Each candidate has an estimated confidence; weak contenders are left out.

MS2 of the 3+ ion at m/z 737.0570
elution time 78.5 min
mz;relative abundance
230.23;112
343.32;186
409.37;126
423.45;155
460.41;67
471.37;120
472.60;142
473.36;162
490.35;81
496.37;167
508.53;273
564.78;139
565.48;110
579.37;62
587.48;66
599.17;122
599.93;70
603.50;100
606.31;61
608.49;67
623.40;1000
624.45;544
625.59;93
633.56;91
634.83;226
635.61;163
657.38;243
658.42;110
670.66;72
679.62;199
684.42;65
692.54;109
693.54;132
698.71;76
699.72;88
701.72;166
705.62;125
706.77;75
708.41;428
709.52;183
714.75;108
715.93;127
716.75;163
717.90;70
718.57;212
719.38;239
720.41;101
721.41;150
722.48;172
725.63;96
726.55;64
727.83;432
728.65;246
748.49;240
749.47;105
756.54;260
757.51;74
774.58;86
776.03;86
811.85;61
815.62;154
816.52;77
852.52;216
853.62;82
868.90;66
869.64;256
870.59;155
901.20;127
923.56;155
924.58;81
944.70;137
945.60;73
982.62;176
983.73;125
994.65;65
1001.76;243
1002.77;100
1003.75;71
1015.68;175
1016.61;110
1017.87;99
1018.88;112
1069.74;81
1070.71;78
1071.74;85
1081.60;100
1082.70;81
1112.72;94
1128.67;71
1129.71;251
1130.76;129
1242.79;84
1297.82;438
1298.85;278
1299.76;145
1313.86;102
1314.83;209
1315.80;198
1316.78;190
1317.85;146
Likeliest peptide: (tmt)-AGQFDPVALSAALDQSPHR
Estimated probability: 90%
Close rivals: -
Modified residues: a TMT 6/10/11-plex tag on the N-terminus
Precursor mass error: +0.1 ppm
Backbone bonds with an ion: 9 of 18
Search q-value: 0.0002
Protein: NADP-dependent oxidoreductase domain-containing protein (Synpcc7942_1747, Q31ME2)
Location: 350-368
Precursor neutral mass: 2208.149 Da
Order not fixed by the main ion series: A1-D5, P6-V7, L13-Q15, P17-R19
Marked peaks: 409.37 = y3 | 496.37 = y4 | 852.52 = y7 | 923.56 = y8 | 994.65 = y9 | 1081.60 = y10 | 748.49 = b5 | 944.70 = b7 | 1015.68 = b8 | 1128.67 = b9 | 608.49 = b10^2 | 679.62 = b12^2 | 901.20 = b16^2 | 606.31 = y5-H2O | 721.41 = y6-H2O | 670.66 = b12-H2O^2 | 633.56 = y12^2 or b4 | 749.47 = b5 M+1 | 853.62 = y7 M+1 | 924.58 = y8 M+1 | 945.60 = b7 M+1 | 1016.61 = b8 M+1 | 1082.70 = y10 M+1

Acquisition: Sample: Synechococcus elongatus PCC 7942 = FACHB-805. Recorded for this sample: strain: PCC 7942; time: dawn; extract: soluble supernatant fraction. The proteins underwent trypsin digestion. Precursors were fragmented using CID; instrument: Orbitrap Fusion Lumos. The fragment scans are low resolution (about ±0.5 m/z).